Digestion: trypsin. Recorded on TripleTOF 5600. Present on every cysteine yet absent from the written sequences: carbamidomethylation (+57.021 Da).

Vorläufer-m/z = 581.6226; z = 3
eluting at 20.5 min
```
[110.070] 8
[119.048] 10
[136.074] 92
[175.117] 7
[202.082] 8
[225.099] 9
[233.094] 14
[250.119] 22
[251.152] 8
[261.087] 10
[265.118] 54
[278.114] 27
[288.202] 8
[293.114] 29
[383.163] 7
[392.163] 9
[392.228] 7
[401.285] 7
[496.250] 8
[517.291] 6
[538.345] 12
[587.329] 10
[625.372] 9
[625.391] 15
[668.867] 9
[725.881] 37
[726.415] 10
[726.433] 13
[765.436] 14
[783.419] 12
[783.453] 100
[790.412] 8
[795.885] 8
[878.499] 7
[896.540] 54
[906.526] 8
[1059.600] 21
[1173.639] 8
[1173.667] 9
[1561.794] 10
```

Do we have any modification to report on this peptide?
Negative.

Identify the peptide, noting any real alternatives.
{"YENYNYLGTSHLLR": 0.99}

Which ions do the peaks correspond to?
783.45 y7, 136.07 imm Y, 265.12 a2, 896.54 y8, 725.88 y12^2, 293.11 b2, 278.11 internal-NY, 250.12 internal-NY-28, 1059.60 y9, 765.44 y7-18, 726.43 y6, 538.35 y4, 1561.79 y13-18, 587.33 y10^2, 625.37 y5, 668.87 y11^2, 225.10 internal-SH, 110.07 imm H, 288.20 y2, 790.41 y13^2, 251.15 internal-HL, 1173.64 y10, 175.12 y1, 392.23 y7^2, 401.29 y3

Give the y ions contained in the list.
y1, y2, y3, y4, y5, y6, y7, y8, y9, y10, y11, y12 and y13.

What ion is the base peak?
m/z 783.453 is due to y7, that is, the last 7 residues (GTSHLLR), charge 1+.

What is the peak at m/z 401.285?
Ion: y3. m/z: 401.285. Corresponds to the last 3 residues (LLR), charge 1+.

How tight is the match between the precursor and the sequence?
Computed m/z 581.6214, giving +2.1 ppm error.